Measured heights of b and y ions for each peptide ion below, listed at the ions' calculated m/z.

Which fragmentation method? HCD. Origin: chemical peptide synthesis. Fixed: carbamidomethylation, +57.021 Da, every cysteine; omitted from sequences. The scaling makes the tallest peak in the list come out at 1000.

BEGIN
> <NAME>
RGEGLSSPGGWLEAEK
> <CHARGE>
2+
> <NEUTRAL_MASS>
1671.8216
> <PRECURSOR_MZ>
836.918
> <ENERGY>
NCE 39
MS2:
mz 147.113 intens 470 y1,
mz 214.130 intens 20 b2,
mz 276.155 intens 170 y2,
mz 343.172 intens 140 b3,
mz 347.193 intens 340 y3,
mz 400.194 intens 40 b4,
mz 421.212 intens 40 b9²⁺,
mz 449.723 intens 50 b10²⁺,
mz 476.235 intens 160 y4,
mz 513.278 intens 120 b5,
mz 542.762 intens 130 b11²⁺,
mz 589.319 intens 70 y5,
mz 599.304 intens 40 b12²⁺,
mz 600.310 intens 180 b6,
mz 663.826 intens 20 b13²⁺,
mz 687.342 intens 450 b7,
mz 775.398 intens 20 y6,
mz 832.420 intens 20 y7,
mz 841.416 intens 130 b9,
mz 898.438 intens 1000 b10,
mz 986.494 intens 40 y9,
mz 1084.517 intens 700 b11,
mz 1160.558 intens 10 y11,
mz 1197.601 intens 120 b12,
mz 1326.644 intens 210 b13,
mz 1397.681 intens 40 b14,
mz 1526.723 intens 40 b15
END

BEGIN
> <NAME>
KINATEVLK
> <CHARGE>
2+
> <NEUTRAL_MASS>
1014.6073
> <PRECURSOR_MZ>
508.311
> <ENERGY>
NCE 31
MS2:
mz 147.113 intens 379 y1,
mz 242.186 intens 126 b2,
mz 260.197 intens 241 y2,
mz 356.229 intens 23 b3,
mz 359.265 intens 138 y3,
mz 427.266 intens 23 b4,
mz 488.308 intens 46 y4,
mz 528.314 intens 23 b5,
mz 589.356 intens 115 y5,
mz 657.357 intens 172 b6,
mz 660.393 intens 149 y6,
mz 756.425 intens 333 b7,
mz 774.436 intens 1000 y7,
mz 869.509 intens 149 b8,
mz 887.520 intens 540 y8
END

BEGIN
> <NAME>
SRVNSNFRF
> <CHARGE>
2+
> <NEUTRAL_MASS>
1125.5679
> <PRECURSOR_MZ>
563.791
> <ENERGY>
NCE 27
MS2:
mz 166.086 intens 222 y1,
mz 244.140 intens 167 b2,
mz 457.252 intens 56 b4,
mz 469.256 intens 56 y3,
mz 481.252 intens 1000 b8²⁺,
mz 583.299 intens 56 y4,
mz 658.327 intens 278 b6,
mz 670.331 intens 111 y5,
mz 784.374 intens 278 y6,
mz 805.395 intens 167 b7,
mz 883.442 intens 556 y7
END

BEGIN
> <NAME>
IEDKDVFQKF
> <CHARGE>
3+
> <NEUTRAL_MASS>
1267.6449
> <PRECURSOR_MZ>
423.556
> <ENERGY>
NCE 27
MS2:
mz 166.086 intens 675 y1,
mz 243.134 intens 145 b2,
mz 285.158 intens 48 y4²⁺,
mz 294.181 intens 807 y2,
mz 301.145 intens 48 b5²⁺,
mz 422.240 intens 169 y3,
mz 456.253 intens 169 y7²⁺,
mz 486.256 intens 48 b4,
mz 513.766 intens 590 y8²⁺,
mz 552.290 intens 60 b9²⁺,
mz 578.288 intens 1000 y9²⁺,
mz 601.283 intens 145 b5,
mz 668.377 intens 108 y5,
mz 700.351 intens 108 b6,
mz 783.404 intens 205 y6,
mz 911.499 intens 72 y7
END